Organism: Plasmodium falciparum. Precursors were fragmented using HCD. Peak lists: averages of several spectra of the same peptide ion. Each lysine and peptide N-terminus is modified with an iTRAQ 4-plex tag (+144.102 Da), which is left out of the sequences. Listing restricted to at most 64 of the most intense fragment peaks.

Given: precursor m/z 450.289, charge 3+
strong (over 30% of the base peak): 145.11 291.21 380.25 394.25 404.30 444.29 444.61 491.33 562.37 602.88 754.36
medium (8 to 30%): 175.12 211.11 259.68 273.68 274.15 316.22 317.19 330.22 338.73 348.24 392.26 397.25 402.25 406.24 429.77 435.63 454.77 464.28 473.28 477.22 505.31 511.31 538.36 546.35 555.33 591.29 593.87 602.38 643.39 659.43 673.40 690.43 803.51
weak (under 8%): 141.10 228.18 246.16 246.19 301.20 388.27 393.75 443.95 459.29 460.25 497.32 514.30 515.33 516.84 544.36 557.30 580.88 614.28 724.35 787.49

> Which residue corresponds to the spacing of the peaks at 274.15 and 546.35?
For a gap of 272.20, the match is lysine (K) with an iTRAQ 4-plex tag, with residue mass 272.20.

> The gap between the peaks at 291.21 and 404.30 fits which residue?
A residue mass of 113.08, that of leucine or isoleucine (L/I), matches the observed gap of 113.09.

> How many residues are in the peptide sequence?
Its length is 8 residues.

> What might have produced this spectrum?
EKLQASLK
Reliability: 99%

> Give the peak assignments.
394.25 b4++, 291.21 y1, 562.37 y4, 444.61 prec-NH3+++, 491.33 y3, 404.30 y2, 145.11 tag ion, 444.29 prec-H2O+++, 538.36 y7++, 429.77 b5++, 673.40 y5-NH3, 464.28 b6-H2O++, 273.68 b2++, 330.22 b3++, 473.28 b6++, 659.43 b3, 274.15 b1, 546.35 b2, 690.43 y5, 803.51 y6, 544.36 y4-H2O, 246.16 a1, 393.75 y6-NH3++, 787.49 b4

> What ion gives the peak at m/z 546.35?
m/z 546.35, ion b2, the first 2 residues (EK), charge 1+.